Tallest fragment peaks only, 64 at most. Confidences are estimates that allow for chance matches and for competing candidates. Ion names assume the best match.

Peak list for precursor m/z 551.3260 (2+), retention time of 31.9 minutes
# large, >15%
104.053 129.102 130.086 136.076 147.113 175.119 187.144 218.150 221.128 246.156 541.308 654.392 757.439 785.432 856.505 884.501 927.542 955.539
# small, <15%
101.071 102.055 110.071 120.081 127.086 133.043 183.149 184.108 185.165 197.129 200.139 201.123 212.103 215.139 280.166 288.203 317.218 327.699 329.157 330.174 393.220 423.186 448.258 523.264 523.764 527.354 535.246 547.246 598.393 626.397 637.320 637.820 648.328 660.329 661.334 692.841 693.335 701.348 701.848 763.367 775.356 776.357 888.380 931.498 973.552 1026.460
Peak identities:
mz,ion
147.113,y1+ +K
218.150,y2+ +A
317.218,y3+ +V
448.258,y4+ +M
329.157,b3+ +RGD
541.308,b5+ +VL
654.392,b6+ +L
327.699,b6++
785.432,b7+ +M
393.220,b7++
884.501,b8+ +V
955.539,b9+ +A
129.102,y1-H2O+
130.086,y1-NH3+
200.139,y2-H2O+
201.123,y2-NH3+
626.397,a6+
757.439,a7+
856.505,a8+
927.542,a9+
104.053,M immonium
Top hit: RGDVLLMVAK
Match confidence: 99%
Not ruled out: none found
Elemental formula: C48H88N14O13S
Calculated mass: 1100.6376 Da
Matched intensity: 59%
Bonds covered: 6 of 9
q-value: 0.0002

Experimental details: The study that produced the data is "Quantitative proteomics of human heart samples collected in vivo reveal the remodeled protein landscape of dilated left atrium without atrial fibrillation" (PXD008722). Origin (species): Homo sapiens. Experimental condition: material: right atrium biopsy; clinical group: mitral valve regurgitation; fraction: 10. Peptides were produced with trypsin as the protease. The peptide ions were fragmented by HCD; the mass spectrometer was Q Exactive.